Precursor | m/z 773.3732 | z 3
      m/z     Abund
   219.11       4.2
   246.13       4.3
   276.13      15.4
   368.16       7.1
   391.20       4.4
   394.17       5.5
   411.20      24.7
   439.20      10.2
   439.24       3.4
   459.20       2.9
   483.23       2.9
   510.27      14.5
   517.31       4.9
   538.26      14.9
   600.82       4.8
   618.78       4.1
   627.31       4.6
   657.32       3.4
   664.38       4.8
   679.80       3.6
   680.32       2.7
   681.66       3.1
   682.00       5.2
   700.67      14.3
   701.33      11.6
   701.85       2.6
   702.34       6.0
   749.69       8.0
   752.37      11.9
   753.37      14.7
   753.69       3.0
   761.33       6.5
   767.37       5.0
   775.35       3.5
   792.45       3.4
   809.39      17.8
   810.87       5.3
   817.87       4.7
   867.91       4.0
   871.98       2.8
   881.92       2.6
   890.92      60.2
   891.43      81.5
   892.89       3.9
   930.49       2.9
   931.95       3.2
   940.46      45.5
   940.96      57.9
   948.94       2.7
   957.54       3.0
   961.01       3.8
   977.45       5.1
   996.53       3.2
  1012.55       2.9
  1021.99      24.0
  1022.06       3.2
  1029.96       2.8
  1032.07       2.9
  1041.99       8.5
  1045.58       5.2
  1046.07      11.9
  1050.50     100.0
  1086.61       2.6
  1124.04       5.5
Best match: AFGYVYNTSDDRHQFWAIK
Reliability: 0.99
Mods: none
Error: +2.7 ppm
Intensity explained: 81%
Bond coverage: 13 of 18
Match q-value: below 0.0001
Order taken from the database: S9-D10, D11-H13, W16-A17, I18-K19
Peak identities: y17^2+ at 1050.50, y14^2+ isotope at 891.43, y14^2+ at 890.92, y15^2+ isotope at 940.96, y15^2+ at 940.46, a4 at 411.20, y16^2+ at 1021.99, y13^2+ at 809.39, b3 at 276.13, b5 at 538.26, a5 at 510.27, y17^3+ at 700.67, y12^2+ at 752.37, b6 at 701.33, b4 at 439.20, y17-17^2+ at 1041.99, y18^3+ at 749.69, internal-FGY at 368.16, y18^2+ at 1124.04, y16^3+ isotope at 682.00, p-18^3+ at 767.37, y4 at 517.31, y5 at 664.38, y9^2+ at 600.82, b2 at 219.11, b15-17^2+ at 892.89, y6 at 792.45, y15-17^2+ at 931.95, y16^3+ at 681.66, internal-GYVY at 483.23, b17^2+ at 1029.96, y14-18^2+ at 881.92, y11^2+ at 701.85

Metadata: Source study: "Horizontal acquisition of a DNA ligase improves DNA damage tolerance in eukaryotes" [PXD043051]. The material is from Adineta vaga. Soluble protein extraction by Dounce lysis, dialysis, FASP tryptic digestion, nanoUHPLC (C18 25 cm) on timsTOF Pro (Bruker) nanoLC-MS/MS. Experimental condition: material: whole animal soluble protein extract. The protease used was trypsin. Run on timsTOF Pro.